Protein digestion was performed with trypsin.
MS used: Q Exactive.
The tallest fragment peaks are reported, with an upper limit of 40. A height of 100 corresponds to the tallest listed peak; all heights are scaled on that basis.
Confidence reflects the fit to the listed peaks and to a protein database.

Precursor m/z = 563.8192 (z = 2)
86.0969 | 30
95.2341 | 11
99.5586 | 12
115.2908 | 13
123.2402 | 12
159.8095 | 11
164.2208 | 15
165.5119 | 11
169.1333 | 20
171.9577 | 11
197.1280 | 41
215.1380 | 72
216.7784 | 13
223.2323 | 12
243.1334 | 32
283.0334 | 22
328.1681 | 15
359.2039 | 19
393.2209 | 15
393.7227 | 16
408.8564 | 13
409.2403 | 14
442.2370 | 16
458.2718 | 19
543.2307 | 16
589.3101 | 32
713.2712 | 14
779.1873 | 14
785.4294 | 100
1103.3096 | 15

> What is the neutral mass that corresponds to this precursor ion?
Result 1125.624 Da; calc: (m/z − 1.00728) × 2.

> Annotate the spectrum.
ion	m/z
y3	359.2039
y4	458.2718
y5	589.3101
y7	785.4294
y7(2+)	393.2209
b2	243.1334
a2	215.1380
internal VP-CO	169.1333
internal VP	197.1280
internal PVM	328.1681
imm(L/I)	86.0969

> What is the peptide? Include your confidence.
EIVPVMVPSR, probability 99%

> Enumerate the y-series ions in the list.
y3, y4, y5 and y7.

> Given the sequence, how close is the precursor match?
Theory gives m/z 563.8181; the error is then +2.0 ppm.

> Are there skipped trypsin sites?
The peptide contains none.

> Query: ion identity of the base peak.
m/z 785.4294, ion y7, the last 7 residues (PVMVPSR), charge 1+.